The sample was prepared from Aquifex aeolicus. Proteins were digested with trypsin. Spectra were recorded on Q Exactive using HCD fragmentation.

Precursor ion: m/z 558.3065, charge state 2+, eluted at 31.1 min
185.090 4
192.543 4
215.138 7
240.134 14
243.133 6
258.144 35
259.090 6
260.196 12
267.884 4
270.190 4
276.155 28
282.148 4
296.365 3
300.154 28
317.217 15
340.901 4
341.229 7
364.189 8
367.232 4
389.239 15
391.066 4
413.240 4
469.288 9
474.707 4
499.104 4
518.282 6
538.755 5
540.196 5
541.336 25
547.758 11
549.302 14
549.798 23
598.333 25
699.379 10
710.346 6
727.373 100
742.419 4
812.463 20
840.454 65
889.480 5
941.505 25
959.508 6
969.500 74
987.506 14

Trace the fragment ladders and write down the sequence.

Converting the precursor at m/z 558.3065 (2+) to neutral mass gives 1114.598 Da.

y-ion series, C-terminus onward, starting at 19.018 (water plus a proton):
y2 276.155: +257.137 = a gap consistent with E + K, or R + T
y3 389.239: +113.084 = L/I
y4 518.282: +129.043 = E
y? 959.508: +441.226 = an open gap
Subtract the last y ion from the whole peptide (MH+): 156.10 = R

In the b series, reading runs from the N-terminus and begins at a proton (1.007):
b2 270.190: +269.183 = a gap consistent with L/I + R
b3 341.229: +71.039 = A
b4 469.288: +128.059 = Q
b5 598.333: +129.045 = E
b6 727.373: +129.040 = E
b7 840.454: +113.081 = L/I
b8 969.500: +129.046 = E
MH+ less water exceeds the last b ion by 128.10, corresponding to K

Joining the ladders at b 270.190 and y 959.508: 113.09 = L/I

Assigned peptide RIAQEELEK, theoretical mass 1114.598 Da. These steps cannot tell L from I.

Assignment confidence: 0.99
Ion assignments: y2 (276.16); y3 (389.24); y4 (518.28); y8 (959.51); b2 (270.19); b3 (341.23); b4 (469.29); b5 (598.33); b6 (727.37); b6^2 (364.19); b7 (840.45); b8 (969.50); y2-18 (258.14); b6-17 (710.35); a6 (699.38); a7 (812.46); a8 (941.51); precursor-18^2 (549.30); precursor-17^2 (549.80); internal EL-28 (215.14); internal EL (243.13); internal EE (259.09)